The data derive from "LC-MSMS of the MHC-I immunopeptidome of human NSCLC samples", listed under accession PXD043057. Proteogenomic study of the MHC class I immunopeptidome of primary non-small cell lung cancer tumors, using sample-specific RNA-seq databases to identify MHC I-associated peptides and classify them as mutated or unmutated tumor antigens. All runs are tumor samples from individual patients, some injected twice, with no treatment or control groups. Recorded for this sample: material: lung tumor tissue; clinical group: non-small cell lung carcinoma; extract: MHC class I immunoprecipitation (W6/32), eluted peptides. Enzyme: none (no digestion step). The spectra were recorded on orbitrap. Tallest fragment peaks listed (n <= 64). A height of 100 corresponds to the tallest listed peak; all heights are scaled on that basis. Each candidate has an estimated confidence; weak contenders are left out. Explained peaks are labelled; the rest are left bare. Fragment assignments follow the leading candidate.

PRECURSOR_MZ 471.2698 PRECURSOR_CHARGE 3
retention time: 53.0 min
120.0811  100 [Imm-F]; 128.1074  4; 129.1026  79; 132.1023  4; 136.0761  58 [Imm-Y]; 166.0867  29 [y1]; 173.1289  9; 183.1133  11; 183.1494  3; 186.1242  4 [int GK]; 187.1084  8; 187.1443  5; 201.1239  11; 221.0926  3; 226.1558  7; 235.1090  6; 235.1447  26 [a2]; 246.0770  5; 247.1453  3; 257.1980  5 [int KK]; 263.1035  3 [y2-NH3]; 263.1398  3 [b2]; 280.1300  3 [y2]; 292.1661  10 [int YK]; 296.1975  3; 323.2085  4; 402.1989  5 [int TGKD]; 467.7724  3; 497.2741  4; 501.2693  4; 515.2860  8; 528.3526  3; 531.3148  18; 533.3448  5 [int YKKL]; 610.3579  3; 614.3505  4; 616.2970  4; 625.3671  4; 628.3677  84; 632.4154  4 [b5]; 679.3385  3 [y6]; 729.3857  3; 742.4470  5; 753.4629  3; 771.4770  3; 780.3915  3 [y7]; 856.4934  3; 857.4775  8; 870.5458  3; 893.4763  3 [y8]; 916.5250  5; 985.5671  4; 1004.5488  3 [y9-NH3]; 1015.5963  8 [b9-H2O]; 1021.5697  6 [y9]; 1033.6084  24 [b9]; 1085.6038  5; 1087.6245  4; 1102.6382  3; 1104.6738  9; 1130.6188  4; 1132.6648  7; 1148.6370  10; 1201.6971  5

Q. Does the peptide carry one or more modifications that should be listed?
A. No, nothing to report.

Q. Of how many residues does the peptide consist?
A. A total of 12 residues.

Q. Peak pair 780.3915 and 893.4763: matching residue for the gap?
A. gap=113.0848; residue=leucine or isoleucine (L/I); residue mass=113.0841

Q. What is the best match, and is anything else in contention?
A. VYKKLTGKDVNF (prob. 99%)

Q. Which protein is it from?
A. Small ribosomal subunit protein eS7 (RPS7, P62081), residues 176 to 187.

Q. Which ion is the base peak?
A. That peak, m/z 120.0811, is Imm-F: the immonium ion of phenylalanine.

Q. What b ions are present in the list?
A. b2, b5 and b9.

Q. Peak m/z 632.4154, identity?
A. m/z 632.4154 is identified as b5, representing the first 5 residues (VYKKL), charge 1+.